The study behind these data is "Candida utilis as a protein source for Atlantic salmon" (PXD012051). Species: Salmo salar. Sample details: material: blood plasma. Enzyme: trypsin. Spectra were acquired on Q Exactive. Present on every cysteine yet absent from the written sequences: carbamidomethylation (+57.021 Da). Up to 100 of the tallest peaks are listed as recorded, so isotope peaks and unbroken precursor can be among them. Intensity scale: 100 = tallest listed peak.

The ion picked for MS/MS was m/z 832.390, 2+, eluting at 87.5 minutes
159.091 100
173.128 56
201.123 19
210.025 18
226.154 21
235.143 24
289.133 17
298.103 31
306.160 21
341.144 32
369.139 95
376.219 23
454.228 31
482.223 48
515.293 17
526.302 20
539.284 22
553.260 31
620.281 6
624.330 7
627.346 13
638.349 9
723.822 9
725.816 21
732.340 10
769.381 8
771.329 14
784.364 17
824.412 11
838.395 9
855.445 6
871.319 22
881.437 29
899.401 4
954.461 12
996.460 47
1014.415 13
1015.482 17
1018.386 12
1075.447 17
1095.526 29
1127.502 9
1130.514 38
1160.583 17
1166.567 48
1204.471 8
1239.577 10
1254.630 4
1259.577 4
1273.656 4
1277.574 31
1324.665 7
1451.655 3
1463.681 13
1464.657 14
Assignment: TVWFDCDLTHEIK (99%)
Chemical formula: C75H110N18O23S
Calculated monoisotopic mass: 1662.7712 Da
Explained intensity: 29%
Bonds covered: 7 of 12
Protein match: Complement factor H-like (LOC106598656, A0ABM3EHC4)
Fragment assignments: 159.09 imm W, 173.13 a2, 201.12 b2, 526.30 y4, 627.35 y5, 723.82 y11-NH3²⁺, 732.34 y11²⁺, 855.45 y7, 1015.48 y8, 1130.51 y9, 1259.58 y10-H2O, 1277.57 y10, 1463.68 y11